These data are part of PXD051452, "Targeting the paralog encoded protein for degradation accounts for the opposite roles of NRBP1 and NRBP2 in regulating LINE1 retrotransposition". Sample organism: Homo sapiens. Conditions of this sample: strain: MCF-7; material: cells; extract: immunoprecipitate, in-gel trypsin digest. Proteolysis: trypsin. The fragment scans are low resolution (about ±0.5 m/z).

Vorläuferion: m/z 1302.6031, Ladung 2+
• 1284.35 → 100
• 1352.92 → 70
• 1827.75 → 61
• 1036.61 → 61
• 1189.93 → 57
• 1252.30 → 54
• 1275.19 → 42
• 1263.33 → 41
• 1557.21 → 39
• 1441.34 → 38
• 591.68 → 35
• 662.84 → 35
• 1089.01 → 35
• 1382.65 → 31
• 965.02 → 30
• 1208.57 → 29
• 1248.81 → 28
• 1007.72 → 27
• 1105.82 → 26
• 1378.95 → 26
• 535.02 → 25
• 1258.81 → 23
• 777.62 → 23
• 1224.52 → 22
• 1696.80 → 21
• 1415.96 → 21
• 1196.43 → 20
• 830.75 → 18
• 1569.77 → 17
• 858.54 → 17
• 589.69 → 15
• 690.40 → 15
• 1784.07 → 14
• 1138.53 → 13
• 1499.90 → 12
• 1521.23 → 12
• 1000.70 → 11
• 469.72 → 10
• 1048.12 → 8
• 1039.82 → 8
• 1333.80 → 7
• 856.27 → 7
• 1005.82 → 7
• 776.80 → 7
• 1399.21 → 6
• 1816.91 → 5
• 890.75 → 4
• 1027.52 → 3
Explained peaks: 591.68 is y4, 690.40 is b6 or y5, 777.62 is y6, 890.75 is y7, 1005.82 is y8, 1105.82 is b10, 1189.93 is y10, 1352.92 is y11, 1415.96 is b12, 1499.90 is y12, 1557.21 is y13, 1784.07 is y15
Hits:
#1 [+42.0106]-SVSLTC[+57.0215]MINGFYPSDISVEWEK 0.35
Measured neutral mass: 2603.192 Da